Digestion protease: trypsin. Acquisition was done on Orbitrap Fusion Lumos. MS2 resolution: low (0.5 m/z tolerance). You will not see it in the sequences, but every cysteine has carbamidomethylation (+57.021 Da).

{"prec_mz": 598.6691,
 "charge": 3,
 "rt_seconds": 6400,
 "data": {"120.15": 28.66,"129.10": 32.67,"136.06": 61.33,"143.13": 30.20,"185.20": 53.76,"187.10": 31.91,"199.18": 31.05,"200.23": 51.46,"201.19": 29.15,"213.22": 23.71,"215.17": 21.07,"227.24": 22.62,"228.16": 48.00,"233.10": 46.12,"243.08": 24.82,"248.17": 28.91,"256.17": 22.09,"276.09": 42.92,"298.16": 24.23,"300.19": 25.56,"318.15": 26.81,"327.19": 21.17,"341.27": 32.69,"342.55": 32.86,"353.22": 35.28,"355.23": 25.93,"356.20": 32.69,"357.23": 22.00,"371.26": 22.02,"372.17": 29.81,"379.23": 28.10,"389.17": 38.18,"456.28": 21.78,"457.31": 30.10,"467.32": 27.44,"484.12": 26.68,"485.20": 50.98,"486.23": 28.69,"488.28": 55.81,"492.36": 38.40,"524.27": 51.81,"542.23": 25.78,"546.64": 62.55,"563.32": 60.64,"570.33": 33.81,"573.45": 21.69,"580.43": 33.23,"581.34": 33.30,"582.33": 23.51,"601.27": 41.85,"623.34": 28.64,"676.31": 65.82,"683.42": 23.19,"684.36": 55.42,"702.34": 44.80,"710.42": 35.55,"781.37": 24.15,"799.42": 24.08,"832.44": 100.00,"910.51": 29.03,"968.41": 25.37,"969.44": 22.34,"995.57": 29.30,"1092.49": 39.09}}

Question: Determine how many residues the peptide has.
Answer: Its length is 16 residues.

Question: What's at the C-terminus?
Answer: K (lysine).

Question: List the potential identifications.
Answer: {"LVM(+15.99)QLTPYGVLALMTK": 0.99}

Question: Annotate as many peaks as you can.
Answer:
129.10 y(1)-H2O
136.06 immonium Y
185.20 a(2)
213.22 b(2)
248.17 y(2)
379.23 y(3)
488.28 b(4)
492.36 y(4)
546.64 y(10) 2+
563.32 y(5)
601.27 b(5)
676.31 y(6)
684.36 b(6)-H2O
702.34 b(6)
781.37 b(7)-H2O
799.42 b(7)
832.44 y(8)
995.57 y(9)
1092.49 y(10)